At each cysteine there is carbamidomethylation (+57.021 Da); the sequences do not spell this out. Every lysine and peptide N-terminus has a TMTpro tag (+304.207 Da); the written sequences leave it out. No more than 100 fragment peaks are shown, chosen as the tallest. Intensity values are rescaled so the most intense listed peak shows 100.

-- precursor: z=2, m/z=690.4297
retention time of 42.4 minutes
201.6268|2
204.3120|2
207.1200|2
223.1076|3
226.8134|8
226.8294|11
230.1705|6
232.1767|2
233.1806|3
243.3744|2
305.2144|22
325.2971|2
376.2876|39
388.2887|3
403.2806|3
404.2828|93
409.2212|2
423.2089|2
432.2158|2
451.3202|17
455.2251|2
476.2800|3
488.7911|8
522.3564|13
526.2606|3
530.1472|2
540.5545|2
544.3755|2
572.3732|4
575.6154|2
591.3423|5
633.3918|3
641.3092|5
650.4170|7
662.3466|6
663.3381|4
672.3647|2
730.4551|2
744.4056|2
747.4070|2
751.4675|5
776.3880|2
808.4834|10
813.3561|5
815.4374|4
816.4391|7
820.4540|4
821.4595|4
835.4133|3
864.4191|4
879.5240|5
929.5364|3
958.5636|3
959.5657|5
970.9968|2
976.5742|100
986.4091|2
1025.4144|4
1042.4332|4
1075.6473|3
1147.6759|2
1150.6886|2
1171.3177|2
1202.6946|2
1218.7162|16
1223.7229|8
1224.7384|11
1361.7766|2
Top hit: VPAGTQAK (confidence 99%)
Molecular formula: C49[13C]14H108N12[15N]4O17 | Calculated mass: 1378.8429 Da | Precursor mass error: +1.4 ppm | Intensity explained: 64% | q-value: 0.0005 | Protein: Mannose-1-phosphate guanyltransferase (Bd0153, Q6MRD5) | Protein's organism: Bdellovibrio bacteriovorus | Precursor neutral mass: 1378.845 Da | Order not shown by the fragments: none
Annotation: 976.5742 y7 | 404.2828 b1 | 376.2876 a1 | 305.2144 tag ion | 451.3202 y1 | 522.3564 y2 | 808.4834 y5 | 488.7911 y7^2 | 650.4170 y3 | 879.5240 y6 | 751.4675 y4 | 572.3732 b3 | 633.3918 y3-NH3 | 526.2606 PAGTQA internal | 958.5636 y7-H2O | 929.5364 b7 | 544.3755 a3 | 455.2251 PAGTQ internal

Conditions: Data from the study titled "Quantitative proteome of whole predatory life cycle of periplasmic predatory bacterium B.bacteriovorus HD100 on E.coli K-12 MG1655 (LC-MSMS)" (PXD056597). The sample analysed here came from Bdellovibrio bacteriovorus HD100. Sample details: strain: HD100 and K-12 MG1655; material: cell pellet; genotype: wild type; medium: Ca/HEPES buffer. Peptides were produced with trypsin as the protease. The instrument in this experiment was Orbitrap Fusion Lumos.